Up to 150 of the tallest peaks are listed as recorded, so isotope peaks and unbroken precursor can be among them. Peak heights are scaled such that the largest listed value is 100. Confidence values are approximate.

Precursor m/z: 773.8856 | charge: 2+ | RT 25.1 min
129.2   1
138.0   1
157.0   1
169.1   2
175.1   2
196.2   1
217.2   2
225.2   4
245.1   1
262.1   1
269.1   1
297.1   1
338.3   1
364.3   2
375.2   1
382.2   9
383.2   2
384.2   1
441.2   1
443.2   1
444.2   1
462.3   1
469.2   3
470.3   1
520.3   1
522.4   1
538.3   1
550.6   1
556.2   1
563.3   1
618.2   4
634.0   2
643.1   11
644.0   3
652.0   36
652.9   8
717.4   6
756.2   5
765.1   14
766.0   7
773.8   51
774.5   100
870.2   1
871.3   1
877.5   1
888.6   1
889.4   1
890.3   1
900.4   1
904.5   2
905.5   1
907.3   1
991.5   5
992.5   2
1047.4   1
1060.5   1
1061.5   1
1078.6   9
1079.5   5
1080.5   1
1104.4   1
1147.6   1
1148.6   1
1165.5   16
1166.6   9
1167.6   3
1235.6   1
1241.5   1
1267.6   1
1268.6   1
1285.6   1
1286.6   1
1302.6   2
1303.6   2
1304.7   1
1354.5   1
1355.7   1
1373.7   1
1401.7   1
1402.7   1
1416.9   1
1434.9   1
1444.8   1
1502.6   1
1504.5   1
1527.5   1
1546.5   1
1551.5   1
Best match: LMHSSSLNNTSISR
Probability correct: 99%
Mods: none; Formula: C62H107N21O23S; Theoretical neutral mass: 1545.7569 Da; Precursor error: -0.2 ppm; Explained intensity: 40%; Bonds covered: 12 of 13; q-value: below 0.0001; Precursor neutral mass: 1545.757 Da; Residues the ladder does not order: none
Peak labels: 175.1 [y1], 262.1 [y2], 375.2 [y3], 462.3 [y4], 563.3 [y5], 904.5 [y8], 991.5 [y9], 1078.6 [y10], 1165.5 [y11], 1302.6 [y12], 652.0 [y12(2+)], 717.4 [y13(2+)], 382.2 [b3], 469.2 [b4], 556.2 [b5], 756.2 [b7], 1060.5 [y10-H2O], 1148.6 [y11-NH3], 364.3 [b3-H2O], 538.3 [b5-H2O], 217.2 [a2], 765.1 [precursor-H2O(2+)], 383.2 [b3 M+1], 470.3 [b4 M+1], 905.5 [y8 M+1], 992.5 [y9 M+1], 1079.5 [y10 M+1], 1166.6 [y11 M+1], 1303.6 [y12 M+1]

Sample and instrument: Species: Mus musculus. Conditions of this sample: strain: Swiss; material: brain synaptic membrane fraction; time: postnatal day 15. The proteins had been digested by trypsin. Spectra were recorded on Orbitrap Fusion using HCD fragmentation. Fragment tolerance: 0.5 m/z.